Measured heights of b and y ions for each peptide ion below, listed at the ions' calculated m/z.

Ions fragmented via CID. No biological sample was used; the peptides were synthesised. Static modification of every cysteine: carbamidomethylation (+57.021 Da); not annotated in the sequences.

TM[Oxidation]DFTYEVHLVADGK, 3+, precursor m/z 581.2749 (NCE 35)
204.1343 (11) (y2)
245.1370 (1) (y5++)
249.0903 (6) (b2)
319.1612 (1) (y3)
364.1173 (4) (b3)
370.2085 (3) (y7++)
390.1983 (2) (y4)
419.7427 (7) (y8++)
484.2640 (2) (y9++)
489.2667 (5) (y5)
511.1857 (3) (b4)
565.7957 (8) (y10++)
570.7369 (5) (b9++)
602.3508 (6) (y6)
612.2334 (1) (b5)
616.3195 (15) (y11++)
627.2790 (4) (b10++)
676.8132 (5) (b11++)
689.8537 (18) (y12++)
712.3317 (1) (b12++)
739.4097 (11) (y7)
747.3672 (100) (y13++)
769.8452 (34) (b13++)
775.2967 (1) (b6)
798.3560 (1) (b14++)
820.8849 (7) (y14++)
838.4781 (2) (y8)
904.3393 (2) (b7)
967.5208 (2) (y9)
1003.4077 (1) (b8)
1130.5841 (1) (y10)
1140.4667 (1) (b9)
1231.6317 (1) (y11)
1253.5507 (1) (b10)
1352.6191 (1) (b11)
1423.6562 (1) (b12)

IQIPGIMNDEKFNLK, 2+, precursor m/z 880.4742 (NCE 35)
260.1969 (1) (y2)
355.2340 (6) (b3)
374.2398 (2) (y3)
447.2400 (1) (y7++)
452.2867 (1) (b4)
504.2614 (1) (y8++)
509.3082 (3) (b5)
521.3082 (4) (y4)
620.3237 (2) (b11++)
622.3923 (5) (b6)
626.3237 (2) (y10++)
649.4032 (4) (y5)
693.8579 (2) (b12++)
703.3608 (100) (y12++)
750.8794 (6) (b13++)
753.4327 (4) (b7)
759.9029 (40) (y13++)
778.4457 (7) (y6)
807.4214 (7) (b14++)
823.9322 (5) (y14++)
867.4757 (2) (b8)
893.4727 (1) (y7)
982.5026 (3) (b9)
1007.5156 (5) (y8)
1111.5452 (2) (b10)
1138.5562 (9) (y9)
1239.6401 (1) (b11)
1251.6401 (1) (y10)
1308.6616 (2) (y11)
1386.7086 (2) (b12)
1405.7144 (53) (y12)
1500.7516 (2) (b13)
1518.7985 (3) (y13)
1613.8356 (1) (b14)

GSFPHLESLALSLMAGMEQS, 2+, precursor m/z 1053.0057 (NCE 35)
363.1510 (3) (y3)
494.1915 (1) (y4)
520.2640 (1) (b10++)
526.2408 (3) (b5)
551.2130 (10) (y5)
620.3220 (1) (b12++)
622.2501 (18) (y6)
639.3250 (3) (b6)
676.8641 (3) (b13++)
753.2906 (63) (y7)
768.3675 (11) (b7)
777.9029 (3) (b15++)
806.4136 (4) (b16++)
855.3995 (3) (b8)
866.3746 (11) (y8)
871.9338 (7) (b17++)
907.4448 (21) (y17++)
936.4551 (11) (b18++)
953.4067 (35) (y9)
968.4836 (32) (b9)
980.9790 (17) (y18++)
1000.4844 (40) (b19++)
1024.4950 (6) (y19++)
1039.5208 (44) (b10)
1066.4907 (20) (y10)
1137.5278 (34) (y11)
1152.6047 (45) (b11)
1239.6368 (23) (b12)
1250.6119 (5) (y12)
1337.6439 (15) (y13)
1352.7208 (100) (b13)
1466.6865 (3) (y14)
1483.7614 (54) (b14)
1554.7985 (47) (b15)
1611.8199 (8) (b16)
1742.8605 (23) (b17)
1813.8823 (1) (y17)
1871.9031 (15) (b18)

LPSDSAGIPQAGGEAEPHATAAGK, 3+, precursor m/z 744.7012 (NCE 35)
211.1441 (1) (b2)
275.1714 (5) (y3)
298.1761 (4) (b3)
328.1797 (4) (y7++)
346.2085 (10) (y4)
376.7061 (30) (y8++)
413.2031 (17) (b4)
441.2274 (2) (y9++)
447.2562 (11) (y5)
476.7460 (13) (y10++)
500.2351 (6) (b5)
518.2933 (22) (y6)
541.2673 (12) (y11++)
569.7780 (13) (y12++)
571.2722 (15) (b6)
598.2888 (19) (y13++)
628.2937 (37) (b7)
633.8073 (31) (y14++)
655.3522 (9) (y7)
697.8366 (3) (y15++)
741.3777 (1) (b8)
746.3630 (1) (y16++)
752.4050 (100) (y8)
838.4305 (4) (b9)
857.9052 (12) (b18++)
866.9343 (25) (y19++)
881.4476 (36) (y9)
893.4238 (3) (b19++)
910.4503 (33) (y20++)
952.4847 (50) (y10)
966.4891 (13) (b10)
967.9637 (13) (y21++)
1011.4798 (52) (y22++)
1014.9847 (5) (b22++)
1037.5262 (12) (b11)
1060.0061 (9) (y23++)
1081.5272 (9) (y11)
1094.5476 (6) (b12)
1138.5487 (14) (y12)
1151.5691 (5) (b13)
1195.5702 (21) (y13)
1266.6073 (21) (y14)
1280.6117 (5) (b14)
1351.6488 (3) (b15)
1394.6659 (1) (y15)
1480.6914 (12) (b16)
1491.7186 (7) (y16)
1577.7441 (1) (b17)

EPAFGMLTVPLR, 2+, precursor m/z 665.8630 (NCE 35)
227.1026 (1) (b2)
288.2030 (1) (y2)
298.1397 (2) (b3)
349.7316 (1) (y6++)
385.2558 (100) (y3)
415.2519 (1) (y7++)
443.7626 (1) (y8++)
445.2082 (2) (b4)
484.3242 (64) (y4)
502.2296 (1) (b5)
517.2968 (4) (y9++)
552.8154 (3) (y10++)
585.3719 (43) (y5)
601.3417 (2) (y11++)
633.2701 (4) (b6)
698.4559 (40) (y6)
746.3542 (3) (b7)
829.4964 (22) (y7)
847.4019 (3) (b8)
886.5179 (35) (y8)
946.4703 (5) (b9)
1033.5863 (4) (y9)
1043.5231 (1) (b10)
1104.6234 (2) (y10)
1156.6071 (1) (b11)
1201.6761 (1) (y11)

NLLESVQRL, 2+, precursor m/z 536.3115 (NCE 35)
228.1343 (26) (b2)
288.2030 (15) (y2)
341.2183 (46) (b3)
366.2060 (1) (y6++)
416.2616 (25) (y3)
422.7480 (8) (y7++)
470.7642 (100) (b8++)
479.2900 (5) (y8++)
515.3300 (12) (y4)
557.2930 (5) (b5)
602.3621 (41) (y5)
656.3614 (8) (b6)
731.4046 (79) (y6)
784.4199 (6) (b7)
844.4887 (75) (y7)
940.5211 (2) (b8)
957.5728 (1) (y8)

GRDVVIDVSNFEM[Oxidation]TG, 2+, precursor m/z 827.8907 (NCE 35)
324.1224 (5) (y3)
329.1568 (4) (b3)
378.2060 (1) (b7++)
428.2252 (6) (b4)
453.1650 (6) (y4)
471.2562 (1) (b9++)
527.2936 (28) (b5)
528.2776 (6) (b10++)
600.2334 (11) (y5)
640.3777 (70) (b6)
666.3331 (3) (b12++)
714.2763 (10) (y6)
739.8508 (23) (b13++)
755.4046 (34) (b7)
790.3747 (21) (b14++)
799.3799 (4) (y14++)
801.3083 (47) (y7)
854.4730 (100) (b8)
900.3768 (13) (y8)
941.5051 (22) (b9)
1015.4037 (36) (y9)
1055.5480 (19) (b10)
1128.4878 (24) (y10)
1202.6165 (26) (b11)
1227.5562 (5) (y11)
1326.6246 (1) (y12)
1331.6591 (20) (b12)
1441.6515 (1) (y13)
1478.6945 (2) (b13)
1597.7527 (1) (y14)

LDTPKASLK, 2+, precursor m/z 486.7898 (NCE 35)
147.1128 (5) (y1)
229.1183 (19) (b2)
260.1969 (2) (y2)
273.6841 (3) (y5++)
278.1605 (1) (b5++)
322.2105 (5) (y6++)
330.1660 (11) (b3)
347.2289 (3) (y3)
357.1951 (1) (b7++)
372.7343 (100) (y7++)
413.7371 (1) (b8++)
418.2660 (7) (y4)
427.2187 (2) (b4)
430.2478 (18) (y8++)
546.3610 (5) (y5)
555.3137 (2) (b5)
626.3508 (6) (b6)
643.4138 (62) (y6)
713.3828 (4) (b7)
744.4614 (26) (y7)
826.4669 (18) (b8)
859.4883 (8) (y8)

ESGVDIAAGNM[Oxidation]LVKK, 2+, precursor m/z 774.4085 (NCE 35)
274.1034 (8) (b3)
275.2078 (1) (y2)
373.1718 (3) (b4)
374.2762 (4) (y3)
403.2336 (1) (y7++)
474.2708 (95) (y9++)
487.3603 (94) (y4)
488.1987 (14) (b5)
588.3263 (12) (y11++)
601.2828 (100) (b6)
634.3956 (9) (y5)
666.3712 (12) (y13++)
672.3199 (5) (b7)
701.3558 (12) (b14++)
743.3570 (9) (b8)
748.4386 (13) (y6)
800.3785 (6) (b9)
805.4600 (4) (y7)
876.4971 (4) (y8)
914.4214 (10) (b10)
947.5342 (4) (y9)
1060.6183 (5) (y10)
1061.4568 (51) (b11)
1174.5409 (5) (b12)
1175.6453 (4) (y11)
1273.6093 (3) (b13)
1274.7137 (26) (y12)
1331.7351 (1) (y13)
1401.7042 (11) (b14)
1418.7672 (5) (y14)

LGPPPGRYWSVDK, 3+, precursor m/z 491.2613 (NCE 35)
147.1128 (1) (y1)
171.1128 (6) (b2)
181.1077 (1) (y3++)
224.6237 (1) (y4++)
262.1397 (1) (y2)
268.1656 (1) (b3)
317.6634 (1) (y5++)
338.2005 (1) (b7++)
361.2082 (1) (y3)
365.2183 (1) (b4)
399.1951 (1) (y6++)
419.7321 (1) (b8++)
448.2402 (1) (y4)
462.2711 (1) (b5)
477.2456 (1) (y7++)
505.7563 (1) (y8++)
512.7718 (1) (b9++)
519.2925 (1) (b6)
554.2827 (7) (y9++)
602.8091 (22) (y10++)
605.8220 (1) (b11++)
634.3195 (1) (y5)
651.3355 (100) (y11++)
663.3355 (1) (b12++)
675.3937 (1) (b7)
679.8462 (46) (y12++)
797.3828 (1) (y6)
838.4570 (1) (b8)
1024.5363 (1) (b9)
1107.5582 (1) (y9)

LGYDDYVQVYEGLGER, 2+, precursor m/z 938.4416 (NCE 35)
304.1616 (2) (y2)
334.1761 (1) (b3)
361.1830 (13) (y3)
449.2031 (7) (b4)
474.2671 (4) (y4)
531.2885 (34) (y5)
564.2300 (8) (b5)
575.2986 (1) (y10++)
660.3311 (38) (y6)
714.3437 (1) (y12++)
727.2933 (10) (b6)
771.8572 (1) (y13++)
823.3945 (100) (y7)
826.3618 (27) (b7)
922.4629 (44) (y8)
954.4203 (9) (b8)
1050.5215 (82) (y9)
1053.4888 (40) (b9)
1149.5898 (38) (y10)
1216.5521 (13) (b10)
1312.6532 (15) (y11)
1345.5947 (18) (b11)
1402.6161 (5) (b12)
1427.6802 (9) (y12)
1515.7002 (12) (b13)
1542.7070 (4) (y13)
1572.7217 (2) (b14)
1701.7643 (4) (b15)
1705.7704 (1) (y14)
1762.7919 (1) (y15)

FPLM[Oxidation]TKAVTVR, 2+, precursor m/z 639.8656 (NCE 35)
245.1284 (23) (b2)
273.1739 (1) (y5++)
274.1874 (11) (y2)
337.2214 (5) (y6++)
358.2125 (19) (b3)
375.2350 (30) (y3)
403.2175 (2) (b7++)
452.7517 (11) (b8++)
461.2629 (42) (y8++)
474.3035 (22) (y4)
503.2755 (8) (b9++)
505.2479 (39) (b4)
517.8050 (92) (y9++)
545.3406 (68) (y5)
566.3314 (92) (y10++)
673.4355 (32) (y6)
734.3906 (19) (b6)
774.4832 (73) (y7)
805.4277 (9) (b7)
904.4961 (40) (b8)
921.5186 (37) (y8)
1005.5438 (5) (b9)
1034.6027 (43) (y9)
1104.6122 (21) (b10)
1131.6554 (100) (y10)

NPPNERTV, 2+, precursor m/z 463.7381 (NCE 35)
212.1030 (10) (b2)
219.1339 (2) (y2)
309.1557 (2) (b3)
354.6748 (1) (b6++)
358.1903 (69) (y6++)
375.2350 (4) (y3)
405.1987 (8) (b7++)
406.7167 (100) (y7++)
423.1987 (1) (b4)
504.2776 (2) (y4)
552.2413 (1) (b5)
618.3206 (5) (y5)
708.3423 (1) (b6)
715.3734 (47) (y6)
809.3900 (1) (b7)
812.4261 (1) (y7)